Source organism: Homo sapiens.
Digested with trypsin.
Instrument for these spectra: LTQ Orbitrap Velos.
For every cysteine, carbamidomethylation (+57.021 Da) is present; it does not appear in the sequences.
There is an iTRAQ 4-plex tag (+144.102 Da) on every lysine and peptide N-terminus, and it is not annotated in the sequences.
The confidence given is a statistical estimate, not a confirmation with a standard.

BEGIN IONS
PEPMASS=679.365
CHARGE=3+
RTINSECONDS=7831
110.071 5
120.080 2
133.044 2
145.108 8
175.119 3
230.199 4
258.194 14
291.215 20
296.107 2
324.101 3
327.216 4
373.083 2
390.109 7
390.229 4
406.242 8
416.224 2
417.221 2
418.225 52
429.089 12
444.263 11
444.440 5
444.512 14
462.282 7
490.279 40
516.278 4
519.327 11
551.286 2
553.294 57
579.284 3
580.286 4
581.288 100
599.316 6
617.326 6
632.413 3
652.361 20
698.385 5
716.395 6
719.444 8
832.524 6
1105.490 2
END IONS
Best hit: ELETVCNDVLSLLDK (98%)
Formula: C82[13C]6H150N20[15N]2O30S
Theoretical neutral mass: 2035.0751 Da
Intensity explained: 20%
Backbone bonds with an ion: 10 of 14
From protein: 14-3-3 protein eta (YWHAH, Q04917)
Protein positions: 92-106
Peak identities: 291.215 -> y1 +K, 406.242 -> y2 +D, 519.327 -> y3 +L, 632.413 -> y4 +L, 719.444 -> y5 +S, 832.524 -> y6 +L, 516.278 -> b3 +ELE, 617.326 -> b4 +T, 716.395 -> b5 +V, 1105.490 -> b8 +CND, 599.316 -> b4-H2O, 698.385 -> b5-H2O, 133.044 -> imm. C(cam), 145.108 -> cleaved tag